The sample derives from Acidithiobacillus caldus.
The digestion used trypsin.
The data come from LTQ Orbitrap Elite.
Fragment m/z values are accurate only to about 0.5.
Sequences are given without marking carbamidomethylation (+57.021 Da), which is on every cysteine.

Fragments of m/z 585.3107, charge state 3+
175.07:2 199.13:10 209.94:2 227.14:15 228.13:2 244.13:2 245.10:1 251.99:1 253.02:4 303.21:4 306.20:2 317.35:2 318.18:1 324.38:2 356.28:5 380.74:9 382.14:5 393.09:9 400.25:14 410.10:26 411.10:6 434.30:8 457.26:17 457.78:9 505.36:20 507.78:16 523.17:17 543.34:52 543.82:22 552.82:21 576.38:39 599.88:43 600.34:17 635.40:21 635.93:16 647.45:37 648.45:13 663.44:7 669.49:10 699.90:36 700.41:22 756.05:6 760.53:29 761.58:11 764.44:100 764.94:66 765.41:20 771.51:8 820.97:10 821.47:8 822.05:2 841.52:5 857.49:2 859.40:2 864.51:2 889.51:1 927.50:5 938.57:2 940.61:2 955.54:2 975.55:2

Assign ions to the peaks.
- y_3 +AAR, 317.35
- y_9²⁺, 507.78
- y_10²⁺ +A, 543.34
- y_11²⁺ +L, 599.88
- y_12²⁺ +A, 635.40
- y_13²⁺ +E, 699.90
- y_14²⁺ +E, 764.44
- y_15²⁺ +L, 820.97
- b_2 +LL, 227.14
- b_3 +E, 356.28
- b_6 +EAL, 669.49
- b_8 +AT, 841.52
- b_9 +N, 955.54
- a_2, 199.13
- y_7²⁺ or y_11³⁺, 400.25
- y_8²⁺ or a_4, 457.26

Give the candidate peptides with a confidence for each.
LLEEALATNPRNDAAR
Confidence: almost certain, 99%

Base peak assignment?
m/z 764.44 is due to y_14²⁺, that is, the last 14 residues (EEALATNPRNDAAR), charge 2+.

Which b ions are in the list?
b2, b3, b6, b8 and b9.

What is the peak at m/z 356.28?
The peak at m/z 356.28 belongs to b_3, i.e. the first 3 residues (LLE), charge 1+.